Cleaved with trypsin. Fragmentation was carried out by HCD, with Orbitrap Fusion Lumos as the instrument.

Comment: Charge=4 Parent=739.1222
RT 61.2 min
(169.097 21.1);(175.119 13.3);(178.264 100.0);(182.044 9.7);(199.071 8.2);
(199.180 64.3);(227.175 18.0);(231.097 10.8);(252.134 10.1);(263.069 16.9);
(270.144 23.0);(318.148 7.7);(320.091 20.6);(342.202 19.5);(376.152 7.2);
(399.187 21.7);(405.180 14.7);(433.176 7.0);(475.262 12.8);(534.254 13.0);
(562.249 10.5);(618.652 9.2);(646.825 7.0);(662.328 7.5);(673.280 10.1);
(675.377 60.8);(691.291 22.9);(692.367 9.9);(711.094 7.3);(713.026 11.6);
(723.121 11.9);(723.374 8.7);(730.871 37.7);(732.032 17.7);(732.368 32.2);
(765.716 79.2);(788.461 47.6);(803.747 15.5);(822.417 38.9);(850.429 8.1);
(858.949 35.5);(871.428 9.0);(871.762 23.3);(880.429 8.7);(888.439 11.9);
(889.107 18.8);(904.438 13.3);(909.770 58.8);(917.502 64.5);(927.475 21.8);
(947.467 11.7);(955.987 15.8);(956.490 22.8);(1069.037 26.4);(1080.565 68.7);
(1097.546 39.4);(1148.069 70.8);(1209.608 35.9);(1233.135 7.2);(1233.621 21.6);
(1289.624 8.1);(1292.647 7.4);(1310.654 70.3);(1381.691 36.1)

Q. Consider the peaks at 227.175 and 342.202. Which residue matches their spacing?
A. The separation is 115.027, consistent with aspartate (D) at residue mass 115.027.

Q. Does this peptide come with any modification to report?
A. Yes; oxidation on M4.

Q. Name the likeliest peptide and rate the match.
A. ILDM[+15.9949]GITGPEGHALSRPEELEAEAVFR (confident)

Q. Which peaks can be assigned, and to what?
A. y1 at 175.119; a2 at 199.180; b2 at 227.175; int DM[+15.9949] at 263.069; int M[+15.9949]GI at 318.148; int DM[+15.9949]G at 320.091; b3 at 342.202; int LDM[+15.9949] at 376.152; int LDM[+15.9949]G at 433.176; y4-NH3 at 475.262; y16^3 at 618.652; y6 at 692.367; y19^3 at 713.026; prec-CH4SO^4 at 723.121; y12^2 at 723.374; y20^3 at 732.032; y20^3 isotope at 732.368; y21^3 at 765.716; y23^3 at 822.417; y15-NH3^2 at 850.429; y15^2 at 858.949; y24^3 at 871.428; y24^3 isotope at 871.762; y25^3 at 909.770; y16^2 at 927.475; y26^3 at 947.467; y17^2 at 955.987; y17^2 isotope at 956.490; y19^2 at 1069.037; y20^2 at 1097.546; y21^2 at 1148.069; y11 at 1289.624

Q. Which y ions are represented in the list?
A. y1, y6, y11, y12, y15, y16, y17, y19, y20, y21, y23, y24, y25 and y26.

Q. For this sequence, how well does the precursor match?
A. The calculated m/z comes out at 739.1236, for an error of -1.8 ppm.